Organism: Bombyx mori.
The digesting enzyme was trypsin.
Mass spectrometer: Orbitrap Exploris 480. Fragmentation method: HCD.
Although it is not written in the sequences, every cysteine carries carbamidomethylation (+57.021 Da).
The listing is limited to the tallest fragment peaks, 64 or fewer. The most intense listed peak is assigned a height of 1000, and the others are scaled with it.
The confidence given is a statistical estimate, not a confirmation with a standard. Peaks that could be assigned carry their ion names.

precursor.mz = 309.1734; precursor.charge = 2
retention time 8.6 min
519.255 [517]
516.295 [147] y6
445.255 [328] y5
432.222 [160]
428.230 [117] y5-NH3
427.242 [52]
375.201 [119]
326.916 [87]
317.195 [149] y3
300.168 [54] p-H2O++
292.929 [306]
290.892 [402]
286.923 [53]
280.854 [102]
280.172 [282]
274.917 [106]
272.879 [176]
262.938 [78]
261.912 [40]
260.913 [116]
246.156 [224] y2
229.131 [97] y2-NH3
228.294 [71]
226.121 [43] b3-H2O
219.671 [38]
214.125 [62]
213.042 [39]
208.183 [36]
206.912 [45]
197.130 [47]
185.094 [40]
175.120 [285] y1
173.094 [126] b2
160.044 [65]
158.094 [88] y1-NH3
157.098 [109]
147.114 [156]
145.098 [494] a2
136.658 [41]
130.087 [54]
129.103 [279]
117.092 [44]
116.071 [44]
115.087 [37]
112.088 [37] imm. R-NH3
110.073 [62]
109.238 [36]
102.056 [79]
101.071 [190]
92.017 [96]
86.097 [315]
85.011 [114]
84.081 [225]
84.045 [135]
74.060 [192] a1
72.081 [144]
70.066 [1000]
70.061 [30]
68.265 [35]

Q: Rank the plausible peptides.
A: TAAGAAR [near certain]

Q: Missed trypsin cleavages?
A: No missed sites.

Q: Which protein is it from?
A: Uncharacterized protein (A0A8R2R608), residues 3187 to 3193.

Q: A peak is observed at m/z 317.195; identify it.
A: The ion observed at m/z 317.195 is y3. It represents the last 3 residues (AAR), charge 1+.

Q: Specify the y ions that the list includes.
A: y1, y2, y3, y5 and y6.